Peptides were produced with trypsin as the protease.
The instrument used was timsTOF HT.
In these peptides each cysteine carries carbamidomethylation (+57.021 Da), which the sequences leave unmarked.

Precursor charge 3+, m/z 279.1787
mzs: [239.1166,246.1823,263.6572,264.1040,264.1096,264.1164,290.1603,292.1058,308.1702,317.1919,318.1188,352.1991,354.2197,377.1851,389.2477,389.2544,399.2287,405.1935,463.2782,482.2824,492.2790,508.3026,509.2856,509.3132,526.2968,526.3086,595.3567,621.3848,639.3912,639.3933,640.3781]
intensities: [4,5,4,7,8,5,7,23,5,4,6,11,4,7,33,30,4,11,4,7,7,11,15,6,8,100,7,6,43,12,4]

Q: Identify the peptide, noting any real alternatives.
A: VPLHTLR (probable, 90%)

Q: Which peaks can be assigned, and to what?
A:
y4 526.3086
y3 389.2477
y4-NH3 509.2856
y5 639.3933
y4-H2O 508.3026
int(LHT) 352.1991
y5-H2O 621.3848
y4++ 263.6572

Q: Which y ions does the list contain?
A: y3, y4 and y5.

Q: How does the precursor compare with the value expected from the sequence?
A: A theoretical m/z of 279.1765 puts the error at +8.0 ppm.